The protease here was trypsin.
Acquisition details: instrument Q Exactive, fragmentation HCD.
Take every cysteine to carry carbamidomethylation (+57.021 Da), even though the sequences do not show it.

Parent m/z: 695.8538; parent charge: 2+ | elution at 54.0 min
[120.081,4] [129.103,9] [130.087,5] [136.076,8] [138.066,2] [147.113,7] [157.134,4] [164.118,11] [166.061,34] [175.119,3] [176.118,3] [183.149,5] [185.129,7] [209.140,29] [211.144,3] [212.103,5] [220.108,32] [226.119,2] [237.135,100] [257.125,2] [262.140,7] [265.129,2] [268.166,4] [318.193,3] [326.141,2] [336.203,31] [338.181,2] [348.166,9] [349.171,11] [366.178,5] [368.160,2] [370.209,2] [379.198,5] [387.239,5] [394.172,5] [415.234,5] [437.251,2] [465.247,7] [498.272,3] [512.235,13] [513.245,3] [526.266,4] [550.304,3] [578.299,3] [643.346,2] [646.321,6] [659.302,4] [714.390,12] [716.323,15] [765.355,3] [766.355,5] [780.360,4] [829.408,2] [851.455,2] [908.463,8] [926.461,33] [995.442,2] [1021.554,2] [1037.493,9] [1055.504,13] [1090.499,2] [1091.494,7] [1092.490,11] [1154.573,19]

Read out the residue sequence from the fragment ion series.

With a charge of 2+, the precursor at m/z 695.8538 amounts to 1389.693 Da as a neutral molecule.

y series, read from the C-terminus, beginning at water plus a proton (19.018):
y1 147.113: +128.095 = K
y2 262.140: +115.027 = D
y3 349.171: +87.031 = S
y4 512.235: +163.064 = Y
y5 659.302: +147.067 = F
y6 716.323: +57.021 = G
y7 829.408: +113.085 = L/I
y8 926.461: +97.053 = P
y9 1055.504: +129.043 = E
y10 1154.573: +99.069 = V
The gap from the last y ion to the whole peptide (MH+) is 236.13, which corresponds to possibly H + V (order not shown)

b ladder from the N-terminus, baseline proton = 1.007:
b2 237.135: +236.128 = possibly H + V (order not shown)
b3 336.203: +99.068 = V
b4 465.247: +129.044 = E

So far the sequence reads {236.128}VEPLGFYSDK, with masses in place of the unread parts. Read L as L or I.

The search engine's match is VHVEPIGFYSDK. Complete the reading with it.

236.128 Da is VH, whose residues add up to 236.127.
The peptide's calculated mass is 1389.693 Da.

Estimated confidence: 0.99
Fragment annotation: y1 147.113; y2 262.140; y3 349.171; y4 512.235; y5 659.302; y6 716.323; y7 829.408; y8 926.461; y9 1055.504; y10 1154.573; y11(2+) 646.321; b2 237.135; b3 336.203; b4 465.247; y1-H2O 129.103; y1-NH3 130.087; y9-H2O 1037.493; b3-H2O 318.193; b7-H2O 714.390; a2 209.140; a4 437.251; internal PI-CO 183.149; internal PI 211.144; internal PIG 268.166; internal HVE-H2O 348.166; internal HVE 366.178; internal GFY 368.160; internal PIGF 415.234; internal PIGFY 578.299; imm(F) 120.081; imm(Y) 136.076